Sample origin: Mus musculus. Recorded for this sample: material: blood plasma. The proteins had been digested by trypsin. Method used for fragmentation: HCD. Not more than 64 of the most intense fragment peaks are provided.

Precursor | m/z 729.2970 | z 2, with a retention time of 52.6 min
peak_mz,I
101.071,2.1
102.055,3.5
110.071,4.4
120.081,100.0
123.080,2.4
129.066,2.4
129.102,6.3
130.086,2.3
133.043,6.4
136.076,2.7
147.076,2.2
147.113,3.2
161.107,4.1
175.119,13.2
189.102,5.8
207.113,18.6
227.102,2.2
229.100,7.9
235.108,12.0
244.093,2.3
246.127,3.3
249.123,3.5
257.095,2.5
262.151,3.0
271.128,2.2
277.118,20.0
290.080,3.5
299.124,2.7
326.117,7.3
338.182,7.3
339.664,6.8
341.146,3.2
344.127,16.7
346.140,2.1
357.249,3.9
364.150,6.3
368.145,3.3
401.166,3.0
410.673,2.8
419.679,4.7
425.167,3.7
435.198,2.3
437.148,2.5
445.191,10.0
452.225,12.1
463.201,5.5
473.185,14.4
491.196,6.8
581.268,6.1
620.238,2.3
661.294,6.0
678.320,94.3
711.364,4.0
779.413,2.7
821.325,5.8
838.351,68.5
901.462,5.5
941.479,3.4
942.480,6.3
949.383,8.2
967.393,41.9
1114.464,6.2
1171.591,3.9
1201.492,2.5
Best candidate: C(pyrocam)LSFEC(cam)PENYR
Assignment confidence: 0.75
Observed mass: 1456.579 Da
What each peak is: immonium E = 102.06, immonium F = 120.08, immonium C(cam) = 133.04, immonium Y = 136.08, y1 = 175.12, int SF-CO = 207.11, int PE = 227.10, a2 = 229.10, int SF = 235.11, int EN = 244.09, int FE-CO = 249.12, b2 = 257.10, int FE = 277.12, int EC(cam) = 290.08, b3-H2O = 326.12, y2 = 338.18, y5²⁺ = 339.66, int PEN = 341.15, b3 = 344.13, int SFE-H2O = 346.14, int SFE = 364.15, y6-H2O²⁺ = 410.67, y6²⁺ = 419.68, y3-NH3 = 435.20, int FEC(cam) = 437.15, y3 = 452.23, a4 = 463.20, b4-H2O = 473.19, b4 = 491.20, y4 = 581.27, b5 = 620.24, y5-NH3 = 661.29, y5 = 678.32, y6-NH3 = 821.33, y6 = 838.35, y7-H2O = 949.38, y7 = 967.39, y8 = 1114.46, y9 = 1201.49